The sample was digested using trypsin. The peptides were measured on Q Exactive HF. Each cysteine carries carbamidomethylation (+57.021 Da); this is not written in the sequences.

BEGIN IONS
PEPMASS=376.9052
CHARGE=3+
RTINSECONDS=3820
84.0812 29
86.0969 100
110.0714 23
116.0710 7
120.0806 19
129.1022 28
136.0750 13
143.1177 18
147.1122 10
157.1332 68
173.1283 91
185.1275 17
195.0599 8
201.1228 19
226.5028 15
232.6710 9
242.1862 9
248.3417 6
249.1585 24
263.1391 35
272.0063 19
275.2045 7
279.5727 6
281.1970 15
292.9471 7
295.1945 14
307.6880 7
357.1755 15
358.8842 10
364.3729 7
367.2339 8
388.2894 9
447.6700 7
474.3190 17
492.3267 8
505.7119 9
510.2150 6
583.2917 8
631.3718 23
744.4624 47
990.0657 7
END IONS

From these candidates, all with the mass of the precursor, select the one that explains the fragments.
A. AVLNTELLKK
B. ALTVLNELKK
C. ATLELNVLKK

ALTVLNELKK, option B.

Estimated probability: 99%
Fragment assignments: immonium K-NH3 (84.0812) | immonium L/I (86.0969) | y1-H2O (129.1022) | y1 (147.1122) | a2 (157.1332) | b2 (185.1275) | y2 (275.2045) | int LNE (357.1755) | b4-H2O (367.2339) | y3 (388.2894) | y5 (631.3718) | y6 (744.4624)